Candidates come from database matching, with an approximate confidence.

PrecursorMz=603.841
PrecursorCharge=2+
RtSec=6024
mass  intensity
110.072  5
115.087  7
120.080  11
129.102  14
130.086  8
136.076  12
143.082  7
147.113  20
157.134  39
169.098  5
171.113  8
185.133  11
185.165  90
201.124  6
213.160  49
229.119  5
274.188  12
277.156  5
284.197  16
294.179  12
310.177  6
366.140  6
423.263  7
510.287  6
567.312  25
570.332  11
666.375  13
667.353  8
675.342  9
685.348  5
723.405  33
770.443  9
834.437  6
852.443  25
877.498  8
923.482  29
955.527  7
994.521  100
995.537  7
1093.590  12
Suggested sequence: IVASEGVGSLFK
Est. probability: 90%
Monoisotopic mass: 1205.6656 Da; Matched intensity: 56%; Bonds covered: 5 of 11; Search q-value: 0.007; Protein's organism: Saccharomyces cerevisiae
Assigned peaks: immonium F 120.080 | y(1)-H2O 129.102 | y(1)-NH3 130.086 | y(1) 147.113 | int(VA) 171.113 | a(2) 185.165 | int(SL) 201.124 | b(2) 213.160 | y(2)-NH3 277.156 | b(3) 284.197 | y(2) 294.179 | y(9) 923.482 | y(10) 994.521 | y(11) 1093.590

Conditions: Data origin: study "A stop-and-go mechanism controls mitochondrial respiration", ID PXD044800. The sample was taken from Saccharomyces cerevisiae. The protease used was trypsin. Which instrument? Orbitrap Exploris 480.